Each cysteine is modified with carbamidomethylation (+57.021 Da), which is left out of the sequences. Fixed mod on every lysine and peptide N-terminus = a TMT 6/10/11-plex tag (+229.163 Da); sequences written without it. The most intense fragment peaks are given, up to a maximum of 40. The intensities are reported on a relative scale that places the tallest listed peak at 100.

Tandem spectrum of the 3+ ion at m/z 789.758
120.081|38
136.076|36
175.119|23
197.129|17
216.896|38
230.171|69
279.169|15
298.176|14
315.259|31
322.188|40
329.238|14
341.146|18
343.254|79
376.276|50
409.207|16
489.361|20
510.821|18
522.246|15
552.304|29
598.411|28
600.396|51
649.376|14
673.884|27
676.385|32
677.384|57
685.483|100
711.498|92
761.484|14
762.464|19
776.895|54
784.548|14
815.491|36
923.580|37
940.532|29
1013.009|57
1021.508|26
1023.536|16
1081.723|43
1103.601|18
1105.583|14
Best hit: LPFLDIAPLDIGGTNQEFR + a sodium ion in place of a proton (+21.982 Da) (site open), 40%
Observed mass: 2366.252 Da
Peak labels:
m/z 343.254: b1
m/z 230.171: whole tag
m/z 1013.009: y18^2
m/z 776.895: y14^2
m/z 322.188: y2
m/z 120.081: imm(F)
m/z 815.491: b5
m/z 315.259: a1
m/z 1021.508: y9
m/z 175.119: y1

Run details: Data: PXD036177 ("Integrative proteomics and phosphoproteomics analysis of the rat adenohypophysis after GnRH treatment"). Sampled organism(s): Rattus norvegicus. The protease here was trypsin. The mass spectrometer used was Q Exactive HF, with HCD as the fragmentation method.